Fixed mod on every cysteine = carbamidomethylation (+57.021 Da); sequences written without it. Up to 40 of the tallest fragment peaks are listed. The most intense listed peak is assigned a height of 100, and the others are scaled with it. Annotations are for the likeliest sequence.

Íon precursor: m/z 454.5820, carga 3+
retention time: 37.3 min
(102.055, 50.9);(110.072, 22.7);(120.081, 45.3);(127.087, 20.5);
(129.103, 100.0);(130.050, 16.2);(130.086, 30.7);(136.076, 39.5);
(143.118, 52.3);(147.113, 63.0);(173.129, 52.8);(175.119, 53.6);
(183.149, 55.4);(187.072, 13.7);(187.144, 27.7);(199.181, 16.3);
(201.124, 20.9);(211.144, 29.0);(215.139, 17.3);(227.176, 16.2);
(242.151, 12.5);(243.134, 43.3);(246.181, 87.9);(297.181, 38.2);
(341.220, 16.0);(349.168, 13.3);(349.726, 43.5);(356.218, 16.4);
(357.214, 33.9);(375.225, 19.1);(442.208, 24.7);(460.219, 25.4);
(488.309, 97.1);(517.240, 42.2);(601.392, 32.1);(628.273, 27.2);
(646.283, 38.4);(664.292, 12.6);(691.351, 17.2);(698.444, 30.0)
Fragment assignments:
147.113: y1
246.181: y2
375.225: y3
488.309: y4
601.392: y5
698.444: y6
349.726: y6++
187.072: b2
664.292: b6
129.103: y1-H2O
130.086: y1-NH3
357.214: y3-H2O
460.219: b4-H2O
517.240: b5-H2O
646.283: b6-H2O
102.055: a1
183.149: internal PI-CO
199.181: internal II-CO
211.144: internal PI
215.139: internal IE-CO
227.176: internal II
243.134: internal IE
356.218: internal IIE
136.076: imm Y
Best match: EGKYGEPIIEVK
Confidence: 0.99
Modifications: none
Molecular formula: C62H100N14O20
Share of listed intensity explained: 67%
Cleavages seen: 7 of 11
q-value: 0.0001

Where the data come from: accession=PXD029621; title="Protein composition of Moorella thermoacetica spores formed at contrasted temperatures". The analysed material came from Moorella thermoacetica ATCC 39073. The peptides come from proteins digested with trypsin. The measurements used Exactive Plus as the mass spectrometer and HCD for fragmentation.